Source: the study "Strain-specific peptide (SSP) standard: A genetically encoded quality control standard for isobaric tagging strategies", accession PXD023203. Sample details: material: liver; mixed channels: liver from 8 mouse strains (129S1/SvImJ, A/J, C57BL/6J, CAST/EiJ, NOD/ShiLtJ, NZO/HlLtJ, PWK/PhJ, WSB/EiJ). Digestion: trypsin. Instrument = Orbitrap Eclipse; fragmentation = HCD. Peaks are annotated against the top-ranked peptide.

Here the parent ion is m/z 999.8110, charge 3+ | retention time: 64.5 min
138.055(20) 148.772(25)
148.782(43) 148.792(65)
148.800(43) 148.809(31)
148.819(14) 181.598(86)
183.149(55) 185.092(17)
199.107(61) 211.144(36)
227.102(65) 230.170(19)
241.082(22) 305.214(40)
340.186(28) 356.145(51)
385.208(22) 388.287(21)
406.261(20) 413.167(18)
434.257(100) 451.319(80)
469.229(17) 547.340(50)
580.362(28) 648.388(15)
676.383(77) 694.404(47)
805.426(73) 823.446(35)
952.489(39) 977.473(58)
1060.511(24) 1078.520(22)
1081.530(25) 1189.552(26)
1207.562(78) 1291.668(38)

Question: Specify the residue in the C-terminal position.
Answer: Lysine (K).

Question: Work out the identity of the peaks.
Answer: y1 +K(+304.21) 451.32, y2 +E 580.36, y3 +N 694.40, y4 +E 823.45, y5 +E 952.49, y6 +E 1081.53, y8 +PL 1291.67, b1 +(+304.21)-E 434.26, b2 +I 547.34, b3 +E 676.38, b4 +E 805.43, b6 +GD 977.47, b7 +T 1078.52, b8 +E 1207.56, b7-H2O 1060.51, b8-H2O 1189.55, a1 406.26, a3 648.39, PL-CO internal 183.15, SP internal 185.09, EP-CO internal 199.11, PL internal 211.14, EP internal 227.10, PLE internal 340.19, EPE internal 356.15, PEEG internal 413.17, PLEE internal 469.23, intact tag 305.21

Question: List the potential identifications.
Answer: (+304.21)-EIEEGDTEPEEGSPLEEENEK(+304.21), probability 0.99

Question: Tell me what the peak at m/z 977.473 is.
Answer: For m/z 977.473, the assignment is b6: the first 6 residues (EIEEGD), charge 1+.

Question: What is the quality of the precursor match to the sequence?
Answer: Using the theoretical m/z of 999.8112, one obtains an error of -0.2 ppm.